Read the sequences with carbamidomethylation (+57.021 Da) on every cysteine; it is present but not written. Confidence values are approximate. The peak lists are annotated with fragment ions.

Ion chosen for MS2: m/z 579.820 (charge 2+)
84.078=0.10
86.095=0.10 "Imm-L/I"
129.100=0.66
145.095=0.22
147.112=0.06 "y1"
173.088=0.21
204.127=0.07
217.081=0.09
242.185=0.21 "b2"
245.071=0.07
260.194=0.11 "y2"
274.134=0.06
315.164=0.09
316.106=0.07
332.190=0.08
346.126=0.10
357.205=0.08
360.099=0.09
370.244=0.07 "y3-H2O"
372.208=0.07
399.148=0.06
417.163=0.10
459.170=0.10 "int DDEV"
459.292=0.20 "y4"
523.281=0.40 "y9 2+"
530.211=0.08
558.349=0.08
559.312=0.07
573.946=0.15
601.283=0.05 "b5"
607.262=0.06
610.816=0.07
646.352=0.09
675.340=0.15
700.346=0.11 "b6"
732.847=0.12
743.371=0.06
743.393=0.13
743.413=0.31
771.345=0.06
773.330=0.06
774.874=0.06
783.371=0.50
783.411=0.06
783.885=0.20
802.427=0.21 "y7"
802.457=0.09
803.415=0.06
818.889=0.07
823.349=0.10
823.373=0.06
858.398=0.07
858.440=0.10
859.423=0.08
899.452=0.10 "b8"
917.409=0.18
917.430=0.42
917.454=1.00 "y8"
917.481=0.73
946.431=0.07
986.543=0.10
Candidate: LKDDEVAQLK
Confidence in the match: very strong
Other candidates: none
PTMs: none
Bonds covered: 7 of 9
Protein's organism: Homo sapiens
Order not shown by the fragments: D4-E5, A7-Q8

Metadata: Organism: Homo sapiens. Sample conditions: strain: 201B7 (induced pluripotent stem cell line); material: cells. Digestion: trypsin. The spectra were recorded on TripleTOF 5600.